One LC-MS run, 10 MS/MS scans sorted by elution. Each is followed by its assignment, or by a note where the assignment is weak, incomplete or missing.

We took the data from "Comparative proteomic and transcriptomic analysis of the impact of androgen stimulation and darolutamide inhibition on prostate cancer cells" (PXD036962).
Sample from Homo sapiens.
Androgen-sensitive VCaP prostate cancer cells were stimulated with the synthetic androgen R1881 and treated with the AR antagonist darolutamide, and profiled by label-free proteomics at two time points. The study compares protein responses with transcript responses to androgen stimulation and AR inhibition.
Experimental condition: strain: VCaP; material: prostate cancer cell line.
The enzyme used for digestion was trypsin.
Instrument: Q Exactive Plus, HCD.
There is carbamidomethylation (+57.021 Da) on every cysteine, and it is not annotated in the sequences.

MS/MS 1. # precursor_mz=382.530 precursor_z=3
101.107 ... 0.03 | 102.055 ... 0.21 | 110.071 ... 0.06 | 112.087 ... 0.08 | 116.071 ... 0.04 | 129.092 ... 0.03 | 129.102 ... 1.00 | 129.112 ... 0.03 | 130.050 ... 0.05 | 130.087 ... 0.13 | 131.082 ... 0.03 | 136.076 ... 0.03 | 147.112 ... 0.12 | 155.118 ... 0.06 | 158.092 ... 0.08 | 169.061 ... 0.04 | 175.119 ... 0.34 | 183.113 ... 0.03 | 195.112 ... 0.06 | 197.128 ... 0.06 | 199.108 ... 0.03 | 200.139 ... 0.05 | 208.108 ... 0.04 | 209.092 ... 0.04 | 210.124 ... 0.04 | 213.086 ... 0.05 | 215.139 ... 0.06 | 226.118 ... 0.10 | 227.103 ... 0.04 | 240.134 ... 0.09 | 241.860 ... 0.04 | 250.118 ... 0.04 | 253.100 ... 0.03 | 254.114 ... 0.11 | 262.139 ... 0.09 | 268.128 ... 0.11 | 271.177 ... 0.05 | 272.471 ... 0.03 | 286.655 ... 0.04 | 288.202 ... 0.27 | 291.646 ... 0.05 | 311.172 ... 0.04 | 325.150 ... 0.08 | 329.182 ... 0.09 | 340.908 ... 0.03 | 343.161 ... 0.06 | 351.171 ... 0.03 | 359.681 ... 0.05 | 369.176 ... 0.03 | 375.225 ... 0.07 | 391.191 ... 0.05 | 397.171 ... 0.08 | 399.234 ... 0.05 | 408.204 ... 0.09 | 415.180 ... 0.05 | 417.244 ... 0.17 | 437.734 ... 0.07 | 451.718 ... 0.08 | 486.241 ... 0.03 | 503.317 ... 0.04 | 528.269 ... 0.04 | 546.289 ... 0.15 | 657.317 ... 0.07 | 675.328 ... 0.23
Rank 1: [+27.9949]-DKAKEEELR
Chance of being right: 0.90
Modifications: formylation on the N-terminus
Calculated mass: 1144.5724 Da
Intensity explained: 41%
Backbone bonds with an ion: 7 of 8
Identified fragments:
m/z 101.107: imm. K
m/z 102.055: imm. E
m/z 112.087: imm. R-NH3
m/z 129.112: imm. R
m/z 158.092: y1-NH3
m/z 175.119: y1
m/z 254.114: b2-H2O
m/z 271.177: y2-NH3
m/z 288.202: y2
m/z 291.646: b5-H2O^2
m/z 311.172: int AKE-H2O
m/z 325.150: b3-H2O
m/z 329.182: int AKE
m/z 343.161: b3
m/z 399.234: y3-H2O
m/z 417.244: y3
m/z 437.734: y7^2
m/z 486.241: b8^2
m/z 546.289: y4
m/z 657.317: y5-H2O
m/z 675.328: y5

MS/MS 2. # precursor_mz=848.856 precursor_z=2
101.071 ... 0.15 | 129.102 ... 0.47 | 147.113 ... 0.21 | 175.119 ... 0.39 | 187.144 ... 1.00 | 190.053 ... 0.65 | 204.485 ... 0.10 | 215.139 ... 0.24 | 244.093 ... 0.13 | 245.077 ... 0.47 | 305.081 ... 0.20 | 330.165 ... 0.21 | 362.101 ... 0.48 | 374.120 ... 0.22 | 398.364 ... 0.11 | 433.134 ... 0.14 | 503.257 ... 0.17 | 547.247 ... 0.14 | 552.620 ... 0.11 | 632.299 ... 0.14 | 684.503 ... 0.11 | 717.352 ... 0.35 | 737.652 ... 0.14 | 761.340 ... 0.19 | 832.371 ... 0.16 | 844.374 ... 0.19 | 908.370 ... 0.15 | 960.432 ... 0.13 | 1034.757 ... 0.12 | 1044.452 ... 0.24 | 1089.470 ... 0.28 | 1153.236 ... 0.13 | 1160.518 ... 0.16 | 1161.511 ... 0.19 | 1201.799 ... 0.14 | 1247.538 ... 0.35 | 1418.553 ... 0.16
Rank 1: TIDEEAEM[+15.9949]EEQAER picked at isotope +1
Chance of being right: 0.99
Modifications: oxidation on M8
Calculated mass: 1694.6941 Da
Intensity explained: 37%
Backbone bonds with an ion: 7 of 13
Identified fragments:
m/z 101.071: imm. Q
m/z 175.119: y1
m/z 187.144: a2
m/z 215.139: b2
m/z 330.165: b3
m/z 374.120: int DEE
m/z 503.257: y4
m/z 632.299: y5
m/z 761.340: y6
m/z 844.374: y7-CH4SO
m/z 908.370: y7
m/z 1044.452: y9-CH4SO

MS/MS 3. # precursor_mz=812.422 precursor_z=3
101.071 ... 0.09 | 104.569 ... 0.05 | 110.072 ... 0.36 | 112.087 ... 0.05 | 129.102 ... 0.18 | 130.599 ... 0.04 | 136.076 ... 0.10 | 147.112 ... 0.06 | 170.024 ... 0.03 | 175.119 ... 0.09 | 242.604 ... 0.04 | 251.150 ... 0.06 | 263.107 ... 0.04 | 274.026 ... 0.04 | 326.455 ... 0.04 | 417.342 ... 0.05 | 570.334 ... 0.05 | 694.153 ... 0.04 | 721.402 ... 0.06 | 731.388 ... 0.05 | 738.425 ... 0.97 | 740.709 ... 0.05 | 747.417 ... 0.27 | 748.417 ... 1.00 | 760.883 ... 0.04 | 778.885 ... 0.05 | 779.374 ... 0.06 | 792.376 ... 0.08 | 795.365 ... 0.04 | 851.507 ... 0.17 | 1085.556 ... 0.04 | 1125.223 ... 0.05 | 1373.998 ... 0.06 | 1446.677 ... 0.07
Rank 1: KSPTM[+15.9949]EQAVQTASAHLPAPAAVGR picked at isotope +1
Chance of being right: 0.60
Other contenders: something else - 0.40
Identified fragments:
m/z 101.071: imm. Q
m/z 110.072: imm. H
m/z 112.087: imm. R-NH3
m/z 175.119: y1
m/z 251.150: int HL
m/z 570.334: y6
m/z 721.402: y8-NH3
m/z 738.425: y8
m/z 792.376: b15^2
m/z 851.507: y9
m/z 1446.677: b14

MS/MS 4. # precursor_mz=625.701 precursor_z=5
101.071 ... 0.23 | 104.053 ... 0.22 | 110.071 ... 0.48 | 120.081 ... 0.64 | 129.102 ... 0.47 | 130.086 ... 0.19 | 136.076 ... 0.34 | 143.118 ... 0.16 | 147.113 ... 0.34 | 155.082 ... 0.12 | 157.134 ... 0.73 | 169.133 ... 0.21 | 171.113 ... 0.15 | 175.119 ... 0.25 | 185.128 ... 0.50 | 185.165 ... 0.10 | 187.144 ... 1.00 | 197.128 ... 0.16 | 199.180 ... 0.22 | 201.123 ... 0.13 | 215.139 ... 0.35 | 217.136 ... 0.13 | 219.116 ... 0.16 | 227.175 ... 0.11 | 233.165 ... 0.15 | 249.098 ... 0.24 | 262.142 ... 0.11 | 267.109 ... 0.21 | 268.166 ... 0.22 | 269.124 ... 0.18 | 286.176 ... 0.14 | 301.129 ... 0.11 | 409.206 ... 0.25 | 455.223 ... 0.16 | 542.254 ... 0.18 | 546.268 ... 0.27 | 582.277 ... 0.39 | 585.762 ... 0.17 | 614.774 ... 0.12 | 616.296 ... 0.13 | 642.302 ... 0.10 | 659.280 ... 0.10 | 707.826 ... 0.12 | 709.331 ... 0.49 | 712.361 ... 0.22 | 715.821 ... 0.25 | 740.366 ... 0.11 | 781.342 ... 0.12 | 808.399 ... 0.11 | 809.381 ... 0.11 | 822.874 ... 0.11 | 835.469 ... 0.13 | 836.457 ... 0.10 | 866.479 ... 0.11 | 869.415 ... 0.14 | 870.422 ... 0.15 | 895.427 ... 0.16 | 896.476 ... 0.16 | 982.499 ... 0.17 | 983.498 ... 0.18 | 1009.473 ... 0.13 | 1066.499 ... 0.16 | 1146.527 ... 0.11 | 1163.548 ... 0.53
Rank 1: LATLMSTEEGRPHFELM[+15.9949]PGNSVYHFDK picked at isotope +2
Chance of being right: 0.70
Other contenders: LATLM[+15.9949]STEEGRPHFELMPGNSVYHFDK picked at isotope +2 - 0.30
Identified fragments for the first candidate:
m/z 104.053: imm. M
m/z 110.071: imm. H
m/z 120.081: imm. F
m/z 129.102: y1-H2O
m/z 130.086: y1-NH3
m/z 136.076: imm. Y
m/z 147.113: y1
m/z 155.082: int PG
m/z 157.134: a2
m/z 185.128: b2
m/z 187.144: int TL-CO
m/z 197.128: int TL-H2O
m/z 215.139: int TL
m/z 262.142: y2
m/z 268.166: b3-H2O
m/z 269.124: int PGN
m/z 286.176: b3
m/z 301.129: int YH
m/z 409.206: y3
m/z 455.223: int PGNSV
m/z 546.268: y4
m/z 582.277: y10^2
m/z 709.331: y5
m/z 808.399: y6
m/z 895.427: y7
m/z 1009.473: y8
m/z 1066.499: y9
m/z 1146.527: y10-NH3
m/z 1163.548: y10

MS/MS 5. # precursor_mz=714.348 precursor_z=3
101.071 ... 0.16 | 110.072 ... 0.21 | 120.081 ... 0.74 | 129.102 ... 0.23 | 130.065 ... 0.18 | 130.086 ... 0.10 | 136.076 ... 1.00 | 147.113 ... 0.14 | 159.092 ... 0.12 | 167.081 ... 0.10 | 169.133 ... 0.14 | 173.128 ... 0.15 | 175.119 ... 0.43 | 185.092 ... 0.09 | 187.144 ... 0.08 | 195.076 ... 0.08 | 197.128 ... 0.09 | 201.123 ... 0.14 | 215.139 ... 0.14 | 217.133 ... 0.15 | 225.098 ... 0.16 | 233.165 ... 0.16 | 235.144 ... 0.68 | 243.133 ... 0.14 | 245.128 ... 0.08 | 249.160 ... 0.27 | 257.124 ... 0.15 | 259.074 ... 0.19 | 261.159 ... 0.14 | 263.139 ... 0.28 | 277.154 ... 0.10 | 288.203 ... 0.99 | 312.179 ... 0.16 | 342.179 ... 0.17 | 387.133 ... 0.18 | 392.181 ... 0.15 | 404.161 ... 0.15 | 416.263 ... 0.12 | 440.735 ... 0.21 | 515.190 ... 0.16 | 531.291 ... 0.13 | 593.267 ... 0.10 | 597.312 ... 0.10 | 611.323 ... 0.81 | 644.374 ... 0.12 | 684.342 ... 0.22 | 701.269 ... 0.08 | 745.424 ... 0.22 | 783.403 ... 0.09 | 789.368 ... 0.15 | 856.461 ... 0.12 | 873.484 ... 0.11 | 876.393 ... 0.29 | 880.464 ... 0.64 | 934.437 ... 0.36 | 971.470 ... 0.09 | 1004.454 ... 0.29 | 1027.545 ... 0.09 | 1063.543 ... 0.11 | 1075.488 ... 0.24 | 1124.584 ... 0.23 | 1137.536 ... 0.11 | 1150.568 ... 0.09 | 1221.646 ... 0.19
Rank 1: EM[+15.9949]QQWSIPPFPVSGHDIR picked at isotope +1
Chance of being right: 0.99
Modifications: oxidation on M2
Calculated mass: 2139.0208 Da
Intensity explained: 50%
Backbone bonds with an ion: 8 of 17
Identified fragments:
m/z 101.071: imm. Q
m/z 110.072: imm. H
m/z 120.081: imm. F
m/z 159.092: imm. W
m/z 169.133: int PV-CO
m/z 173.128: int SI-CO
m/z 175.119: y1
m/z 197.128: int PV
m/z 201.123: int SI
m/z 217.133: int PF-CO
m/z 245.128: int PF
m/z 257.124: int QQ
m/z 259.074: b2-H2O
m/z 288.203: y2
m/z 342.179: int PPF
m/z 387.133: b3-H2O
m/z 404.161: int M[+15.9949]QQ
m/z 440.735: y8^2
m/z 515.190: b4-H2O
m/z 593.267: int PVSGHD
m/z 597.312: y5
m/z 611.323: y11^2
m/z 684.342: y6
m/z 701.269: b5-H2O
m/z 783.403: y7
m/z 880.464: y8
m/z 1124.584: y10
m/z 1221.646: y11

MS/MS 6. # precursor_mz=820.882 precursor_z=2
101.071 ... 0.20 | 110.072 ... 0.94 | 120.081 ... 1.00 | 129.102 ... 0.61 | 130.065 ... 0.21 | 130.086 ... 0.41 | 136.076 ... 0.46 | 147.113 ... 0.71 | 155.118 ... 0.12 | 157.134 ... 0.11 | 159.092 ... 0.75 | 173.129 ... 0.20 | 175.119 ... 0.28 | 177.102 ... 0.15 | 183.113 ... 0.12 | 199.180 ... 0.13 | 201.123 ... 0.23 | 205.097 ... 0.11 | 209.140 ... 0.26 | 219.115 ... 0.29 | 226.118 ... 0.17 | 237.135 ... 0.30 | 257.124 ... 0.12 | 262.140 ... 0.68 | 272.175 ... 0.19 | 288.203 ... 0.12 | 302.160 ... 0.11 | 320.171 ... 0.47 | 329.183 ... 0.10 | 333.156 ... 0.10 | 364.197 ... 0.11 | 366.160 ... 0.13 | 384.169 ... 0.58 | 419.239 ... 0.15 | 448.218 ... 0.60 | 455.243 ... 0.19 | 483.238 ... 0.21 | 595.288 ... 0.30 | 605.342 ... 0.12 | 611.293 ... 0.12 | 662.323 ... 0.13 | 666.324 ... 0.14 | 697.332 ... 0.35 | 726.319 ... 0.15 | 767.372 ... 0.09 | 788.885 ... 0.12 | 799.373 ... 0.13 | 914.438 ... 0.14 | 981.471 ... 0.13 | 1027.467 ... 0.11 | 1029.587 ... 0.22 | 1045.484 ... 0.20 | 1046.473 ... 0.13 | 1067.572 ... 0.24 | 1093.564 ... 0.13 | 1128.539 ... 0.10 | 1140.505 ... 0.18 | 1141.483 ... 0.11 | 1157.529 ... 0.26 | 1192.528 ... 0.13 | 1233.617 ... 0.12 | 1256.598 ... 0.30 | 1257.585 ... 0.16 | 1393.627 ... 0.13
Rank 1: M[+15.9949]VHVQDFTAFWDK picked at isotope +1
Chance of being right: 0.99
Modifications: oxidation on M1
Calculated mass: 1638.7501 Da
Intensity explained: 71%
Backbone bonds with an ion: 11 of 12
Identified fragments:
m/z 101.071: imm. Q
m/z 110.072: imm. H
m/z 120.081: imm. F
m/z 129.102: y1-H2O
m/z 130.086: y1-NH3
m/z 147.113: y1
m/z 159.092: imm. W
m/z 183.113: b2-CH4SO
m/z 209.140: int VH-CO
m/z 219.115: a2
m/z 237.135: int VH
m/z 262.140: y2
m/z 320.171: b3-CH4SO
m/z 366.160: b3-H2O
m/z 384.169: b3
m/z 419.239: b4-CH4SO
m/z 448.218: y3
m/z 455.243: a4
m/z 483.238: b4
m/z 595.288: y4
m/z 611.293: b5
m/z 662.323: b6-CH4SO
m/z 666.324: y5
m/z 697.332: y11^2
m/z 726.319: b6
m/z 767.372: y6
m/z 914.438: y7
m/z 981.471: b9-CH4SO
m/z 1027.467: b9-H2O
m/z 1045.484: b9
m/z 1128.539: b10-CH4SO
m/z 1140.505: y9-NH3
m/z 1157.529: y9
m/z 1192.528: b10
m/z 1256.598: y10

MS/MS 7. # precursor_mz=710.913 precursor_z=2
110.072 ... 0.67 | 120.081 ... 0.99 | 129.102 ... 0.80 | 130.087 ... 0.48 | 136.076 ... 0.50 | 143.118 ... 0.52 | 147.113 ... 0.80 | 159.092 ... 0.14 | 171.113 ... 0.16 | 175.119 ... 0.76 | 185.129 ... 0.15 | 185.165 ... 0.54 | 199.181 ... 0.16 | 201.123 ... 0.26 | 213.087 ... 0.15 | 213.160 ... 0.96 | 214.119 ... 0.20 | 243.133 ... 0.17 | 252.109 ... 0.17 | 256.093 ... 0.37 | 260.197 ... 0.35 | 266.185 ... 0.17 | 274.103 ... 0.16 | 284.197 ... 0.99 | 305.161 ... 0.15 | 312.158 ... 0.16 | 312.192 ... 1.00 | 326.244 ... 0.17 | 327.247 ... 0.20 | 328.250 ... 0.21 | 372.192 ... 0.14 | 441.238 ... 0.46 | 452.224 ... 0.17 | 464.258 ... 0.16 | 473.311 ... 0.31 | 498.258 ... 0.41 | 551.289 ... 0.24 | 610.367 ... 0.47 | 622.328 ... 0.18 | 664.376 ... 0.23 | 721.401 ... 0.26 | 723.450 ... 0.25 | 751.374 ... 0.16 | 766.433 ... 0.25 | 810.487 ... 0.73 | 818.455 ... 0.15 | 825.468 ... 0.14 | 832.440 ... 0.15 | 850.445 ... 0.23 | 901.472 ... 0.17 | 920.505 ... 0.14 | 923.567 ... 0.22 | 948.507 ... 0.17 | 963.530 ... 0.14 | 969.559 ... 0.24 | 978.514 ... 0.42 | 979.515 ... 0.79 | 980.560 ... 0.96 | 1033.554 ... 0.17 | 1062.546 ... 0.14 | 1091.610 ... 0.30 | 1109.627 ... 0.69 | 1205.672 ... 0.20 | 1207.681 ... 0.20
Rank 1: [+27.9949]-LGIEGLSLHNVLK
Chance of being right: 0.90
Modifications: formylation on the N-terminus
Calculated mass: 1419.8086 Da
Intensity explained: 44%
Backbone bonds with an ion: 10 of 12
Identified fragments:
m/z 110.072: imm. H
m/z 129.102: y1-H2O
m/z 130.087: y1-NH3
m/z 147.113: y1
m/z 171.113: a2
m/z 260.197: y2
m/z 284.197: a3
m/z 312.192: b3
m/z 441.238: b4
m/z 452.224: int SLHN
m/z 464.258: int LHNV
m/z 473.311: y4
m/z 498.258: b5
m/z 610.367: y5
m/z 723.450: y6
m/z 810.487: y7
m/z 923.567: y8
m/z 948.507: b9
m/z 1062.546: b10
m/z 1091.610: y10-H2O
m/z 1109.627: y10
m/z 1205.672: y11-NH3

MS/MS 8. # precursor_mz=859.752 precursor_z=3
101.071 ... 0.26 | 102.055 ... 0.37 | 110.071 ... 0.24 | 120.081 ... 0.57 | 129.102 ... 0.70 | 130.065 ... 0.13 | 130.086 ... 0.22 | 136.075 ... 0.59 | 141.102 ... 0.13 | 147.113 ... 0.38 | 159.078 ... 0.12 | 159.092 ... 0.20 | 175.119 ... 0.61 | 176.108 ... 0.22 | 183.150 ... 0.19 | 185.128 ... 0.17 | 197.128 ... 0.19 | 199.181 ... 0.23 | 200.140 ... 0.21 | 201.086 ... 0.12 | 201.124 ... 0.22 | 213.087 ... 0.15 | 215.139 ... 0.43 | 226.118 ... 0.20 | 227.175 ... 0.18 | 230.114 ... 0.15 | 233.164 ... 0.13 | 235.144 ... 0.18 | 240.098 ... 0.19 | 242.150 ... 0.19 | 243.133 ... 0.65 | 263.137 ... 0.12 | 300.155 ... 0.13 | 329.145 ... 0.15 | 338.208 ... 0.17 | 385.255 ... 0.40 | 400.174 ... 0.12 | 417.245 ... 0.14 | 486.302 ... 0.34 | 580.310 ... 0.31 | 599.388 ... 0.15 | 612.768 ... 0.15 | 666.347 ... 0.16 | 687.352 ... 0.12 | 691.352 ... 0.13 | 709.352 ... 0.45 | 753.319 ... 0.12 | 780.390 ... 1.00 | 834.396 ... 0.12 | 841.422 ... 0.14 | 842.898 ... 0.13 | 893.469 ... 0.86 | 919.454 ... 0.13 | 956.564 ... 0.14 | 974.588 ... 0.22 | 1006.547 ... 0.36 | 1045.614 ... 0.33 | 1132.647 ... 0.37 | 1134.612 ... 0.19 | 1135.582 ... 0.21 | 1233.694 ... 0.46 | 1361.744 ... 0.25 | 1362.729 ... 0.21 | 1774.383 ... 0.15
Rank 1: KVGSEWM[+15.9949]YSSAAEQLLAEYLER picked at isotope +1
Chance of being right: 0.90
Modifications: oxidation on M7
Calculated mass: 2575.2265 Da
Intensity explained: 36%
Backbone bonds with an ion: 10 of 21
Identified fragments:
m/z 101.071: imm. Q
m/z 102.055: imm. E
m/z 136.075: imm. Y
m/z 159.092: imm. W
m/z 175.119: y1
m/z 230.114: int SAA
m/z 329.145: int AEQ
m/z 417.245: y3
m/z 580.310: y4
m/z 612.768: b11-H2O^2
m/z 687.352: b6
m/z 691.352: y5-H2O
m/z 709.352: y5
m/z 780.390: y6
m/z 834.396: b7
m/z 893.469: y7
m/z 1006.547: y8
m/z 1134.612: y9

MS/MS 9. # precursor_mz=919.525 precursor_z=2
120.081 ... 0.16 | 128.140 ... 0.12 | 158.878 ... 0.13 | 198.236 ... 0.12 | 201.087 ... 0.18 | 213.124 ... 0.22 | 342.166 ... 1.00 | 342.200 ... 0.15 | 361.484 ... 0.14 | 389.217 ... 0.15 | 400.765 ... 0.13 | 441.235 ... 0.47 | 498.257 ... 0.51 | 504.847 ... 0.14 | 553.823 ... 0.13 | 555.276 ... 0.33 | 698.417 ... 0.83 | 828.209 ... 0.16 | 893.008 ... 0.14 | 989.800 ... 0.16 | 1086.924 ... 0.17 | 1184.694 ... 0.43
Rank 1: [+27.9949]-IAEVGGVPYLLPLVNQK
Chance of being right: 0.90
Modifications: formylation on the N-terminus
Calculated mass: 1837.0349 Da
Intensity explained: 69%
Backbone bonds with an ion: 8 of 16
Identified fragments:
m/z 201.087: int AE
m/z 213.124: b2
m/z 342.166: b3
m/z 389.217: y3
m/z 441.235: b4
m/z 498.257: b5
m/z 555.276: b6
m/z 698.417: y6
m/z 1184.694: y10

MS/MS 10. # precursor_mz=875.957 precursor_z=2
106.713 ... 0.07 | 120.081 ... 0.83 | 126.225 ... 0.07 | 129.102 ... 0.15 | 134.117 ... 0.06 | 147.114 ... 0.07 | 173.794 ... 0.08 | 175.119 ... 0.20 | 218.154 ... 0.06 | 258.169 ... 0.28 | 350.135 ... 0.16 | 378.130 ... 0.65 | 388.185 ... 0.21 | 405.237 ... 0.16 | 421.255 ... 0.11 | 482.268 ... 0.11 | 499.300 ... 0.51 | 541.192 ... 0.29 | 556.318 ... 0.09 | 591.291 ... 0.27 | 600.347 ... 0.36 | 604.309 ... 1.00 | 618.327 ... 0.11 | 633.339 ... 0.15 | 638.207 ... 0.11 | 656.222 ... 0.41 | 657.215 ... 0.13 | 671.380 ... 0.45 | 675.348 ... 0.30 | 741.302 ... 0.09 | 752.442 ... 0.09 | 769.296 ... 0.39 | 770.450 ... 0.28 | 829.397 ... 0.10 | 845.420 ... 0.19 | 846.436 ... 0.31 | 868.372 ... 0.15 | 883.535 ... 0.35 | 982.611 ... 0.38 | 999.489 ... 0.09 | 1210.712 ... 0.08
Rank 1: [+27.9949]-SDFYDIVLVATPLNR
Chance of being right: 0.90
Modifications: formylation on the N-terminus
Calculated mass: 1749.8938 Da
Intensity explained: 58%
Backbone bonds with an ion: 10 of 14
Identified fragments:
m/z 120.081: imm. F
m/z 175.119: y1
m/z 350.135: a3
m/z 378.130: b3
m/z 482.268: y4-NH3
m/z 499.300: y4
m/z 541.192: b4
m/z 600.347: y5
m/z 638.207: b5-H2O
m/z 656.222: b5
m/z 671.380: y6
m/z 752.442: y7-H2O
m/z 769.296: b6
m/z 770.450: y7
m/z 868.372: b7
m/z 883.535: y8
m/z 982.611: y9
m/z 1210.712: y11